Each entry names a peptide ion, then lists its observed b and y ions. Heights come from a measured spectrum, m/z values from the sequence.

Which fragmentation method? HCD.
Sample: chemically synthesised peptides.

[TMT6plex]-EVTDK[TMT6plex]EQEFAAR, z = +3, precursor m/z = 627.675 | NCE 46
-----
• 175.119/100 y1
• 246.156/26 y2
• 297.156/2 y5^2+
• 317.193/11 y3
• 359.213/74 b1
• 458.281/24 b2
• 464.262/42 y4
• 516.310/21 b5^2+
• 559.329/14 b3
• 580.832/30 b6^2+
• 593.304/9 y5
• 604.335/14 y8^2+
• 644.861/23 b7^2+
• 674.356/51 b4
• 709.382/23 b8^2+
• 712.373/3 y10^2+
• 721.363/25 y6
• 761.907/2 y11^2+
• 782.917/4 b9^2+
• 850.405/9 y7
-----

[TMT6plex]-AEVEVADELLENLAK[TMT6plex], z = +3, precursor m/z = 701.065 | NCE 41
-----
• 301.207/5 b1
• 376.276/53 y1
• 402.245/2 y5^2+
• 430.250/16 b2
• 447.313/99 y2
• 529.318/22 b3
• 560.397/22 y3
• 658.361/100 b4
• 674.440/28 y4
• 757.429/54 b5
• 803.482/20 y5
• 828.466/31 b6
• 916.567/8 y6
• 943.493/57 b7
• 1072.536/64 b8
• 1185.620/12 b9
-----

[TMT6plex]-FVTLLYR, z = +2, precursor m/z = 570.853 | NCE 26
-----
• 175.119/93 y1
• 338.182/6 y2
• 377.239/29 b1
• 451.266/3 y3
• 476.307/17 b2
• 564.350/6 y4
• 577.355/15 b3
• 665.398/15 y5
• 690.439/48 b4
• 764.466/32 y6
• 803.523/100 b5
• 966.586/50 b6
-----

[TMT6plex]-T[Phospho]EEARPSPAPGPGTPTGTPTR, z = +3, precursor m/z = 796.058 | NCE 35
-----
• 175.119/54 y1
• 276.167/2 y2
• 365.198/11 y7^2+
• 373.219/25 y3
• 411.184/38 b1
• 448.707/48 b5^2+
• 492.759/23 y10^2+
• 497.234/3 b6^2+
• 521.270/6 y11^2+
• 531.289/10 y5
• 540.750/9 b7^2+
• 569.796/73 y12^2+
• 605.315/3 y13^2+
• 624.795/44 b9^2+
• 632.336/7 y6
• 653.841/7 y14^2+
• 669.269/26 b3
• 673.321/6 b10^2+
• 701.832/13 b11^2+
• 729.389/80 y7
• 740.307/5 b4
• 745.884/9 y16^2+
• 750.358/3 b12^2+
• 778.869/8 b13^2+
• 823.934/15 y17^2+
• 829.393/12 b14^2+
• 830.437/11 y8
• 859.453/100 y18^2+
• 887.458/11 y9
• 896.408/6 b5
• 923.974/33 y19^2+
• 984.511/28 y10
• 988.495/60 y20^2+
• 1007.478/5 b18^2+
• 1041.532/23 y11
• 1138.585/67 y12
• 1209.622/7 y13
• 1306.675/18 y14
• 1490.760/24 y16
-----

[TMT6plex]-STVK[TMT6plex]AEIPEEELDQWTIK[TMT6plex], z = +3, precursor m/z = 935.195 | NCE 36
-----
• 317.202/6 b1
• 376.276/70 y1
• 418.250/7 b2
• 437.792/8 b4^2+
• 473.310/11 b5^2+
• 489.360/29 y2
• 517.318/8 b3
• 537.832/100 b6^2+
• 590.407/56 y3
• 594.374/51 b7^2+
• 642.900/4 b8^2+
• 707.421/12 b9^2+
• 771.943/15 b10^2+
• 776.487/30 y4
• 836.464/20 b11^2+
• 874.576/7 b4
• 893.006/6 b12^2+
• 904.545/25 y5
• 945.613/6 b5
• 950.519/19 b13^2+
• 1014.549/7 b14^2+
• 1019.572/16 y6
• 1074.656/30 b6
• 1132.656/7 y7
• 1187.740/23 b7
• 1261.699/3 y8
• 1390.742/3 y9
• 1616.837/6 y11
-----

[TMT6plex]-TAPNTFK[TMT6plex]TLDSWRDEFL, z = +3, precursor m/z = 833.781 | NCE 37
-----
• 279.170/10 y2
• 331.218/57 b1
• 402.255/57 b2
• 609.866/40 b7^2+
• 613.351/14 b4
• 660.390/16 b8^2+
• 679.341/7 y5
• 714.398/15 b5
• 716.932/22 b9^2+
• 774.445/100 b10^2+
• 817.961/19 b11^2+
• 819.938/7 y11^2+
• 865.420/6 y6
• 893.472/7 y12^2+
• 911.001/12 b12^2+
• 943.996/7 y13^2+
• 952.452/90 y7
• 1049.544/42 y15^2+
• 1067.479/14 y8
• 1085.062/21 y16^2+
• 1180.563/10 y9
• 1281.611/17 y10
-----

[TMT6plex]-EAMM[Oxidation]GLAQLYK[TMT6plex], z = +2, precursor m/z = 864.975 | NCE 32
-----
• 359.213/69 b1
• 376.276/100 y1
• 430.250/58 b2
• 539.339/74 y2
• 561.290/63 b3
• 652.423/48 y3
• 708.326/15 b4
• 765.347/12 b5
• 780.482/41 y4
• 851.519/52 y5
• 878.431/19 b6
• 949.468/14 b7
• 964.603/11 y6
• 1021.624/42 y7
• 1168.660/6 y8
• 1190.611/12 b9
• 1299.700/7 y9
• 1353.674/9 b10
• 1370.737/7 y10
-----

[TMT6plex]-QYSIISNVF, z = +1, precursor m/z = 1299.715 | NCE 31
-----
• 358.229/30 b1
• 521.292/27 b2
• 608.324/74 b3
• 721.408/100 b4
• 834.492/80 b5
• 921.524/38 b6
• 1035.567/57 b7
• 1134.636/41 b8
-----